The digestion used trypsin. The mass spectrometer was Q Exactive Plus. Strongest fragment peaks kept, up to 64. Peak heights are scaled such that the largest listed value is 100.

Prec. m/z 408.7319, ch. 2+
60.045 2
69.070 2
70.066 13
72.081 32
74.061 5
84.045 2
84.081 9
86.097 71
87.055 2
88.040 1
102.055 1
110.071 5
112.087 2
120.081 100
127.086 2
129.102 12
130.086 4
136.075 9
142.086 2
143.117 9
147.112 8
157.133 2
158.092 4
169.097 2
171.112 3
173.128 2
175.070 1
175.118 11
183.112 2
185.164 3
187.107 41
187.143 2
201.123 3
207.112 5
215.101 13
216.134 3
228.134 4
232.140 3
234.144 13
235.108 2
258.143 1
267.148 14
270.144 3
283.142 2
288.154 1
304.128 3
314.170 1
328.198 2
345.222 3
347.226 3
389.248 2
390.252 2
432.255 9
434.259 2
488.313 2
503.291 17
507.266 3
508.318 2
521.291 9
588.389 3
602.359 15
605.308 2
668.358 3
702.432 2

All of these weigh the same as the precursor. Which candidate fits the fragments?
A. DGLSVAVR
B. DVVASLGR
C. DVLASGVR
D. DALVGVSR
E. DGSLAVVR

Candidate B. In terms of matched b and y ions, the counts are 2 for A, 8 for B, 3 for C, 1 for D and 1 for E.

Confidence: firm
Fragment ions: 60.045 is immonium S; 72.081 is immonium V; 86.097 is immonium L/I; 88.040 is a1; 112.087 is immonium R-17; 143.117 is VA-28 internal; 158.092 is y1-17; 171.112 is VA internal; 173.128 is SL-28 internal; 175.118 is y1; 183.112 is SL-18 internal; 187.107 is a2; 201.123 is SL internal; 215.101 is b2; 232.140 is y2; 258.143 is VAS internal; 314.170 is b3; 328.198 is y3-17; 345.222 is y3; 432.255 is y4; 503.291 is y5; 602.359 is y6